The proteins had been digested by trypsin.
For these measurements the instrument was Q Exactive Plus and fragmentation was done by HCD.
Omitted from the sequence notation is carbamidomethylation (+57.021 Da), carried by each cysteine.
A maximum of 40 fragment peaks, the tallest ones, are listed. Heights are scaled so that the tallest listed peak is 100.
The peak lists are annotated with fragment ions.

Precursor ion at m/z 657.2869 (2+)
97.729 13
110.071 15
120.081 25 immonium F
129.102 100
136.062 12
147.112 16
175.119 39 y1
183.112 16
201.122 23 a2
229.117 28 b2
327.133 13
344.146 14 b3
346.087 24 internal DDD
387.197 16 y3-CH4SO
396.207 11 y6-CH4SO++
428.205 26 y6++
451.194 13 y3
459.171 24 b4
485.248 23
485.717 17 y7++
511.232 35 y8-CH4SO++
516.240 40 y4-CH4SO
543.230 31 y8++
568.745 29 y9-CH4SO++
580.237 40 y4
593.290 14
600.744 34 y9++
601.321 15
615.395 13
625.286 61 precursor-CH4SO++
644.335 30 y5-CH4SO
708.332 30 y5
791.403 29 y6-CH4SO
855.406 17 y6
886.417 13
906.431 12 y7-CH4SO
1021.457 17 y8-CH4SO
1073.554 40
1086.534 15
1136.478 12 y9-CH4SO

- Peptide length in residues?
  A total of 10 residues.

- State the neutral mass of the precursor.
  M = (m/z − 1.00728) × 2 = 1312.559 Da.

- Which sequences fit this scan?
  {"LDDDFKEM[Oxidation]ER": "99%"}

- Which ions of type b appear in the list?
  b2, b3 and b4.

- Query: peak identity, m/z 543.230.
  m/z 543.230 = y8++; the last 8 residues (DDFKEMER), charge 2+.

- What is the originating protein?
  Endophilin-A1 (Sh3gl2, Q62420), residues 29 to 38.

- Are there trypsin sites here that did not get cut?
  The count is 1, after K6.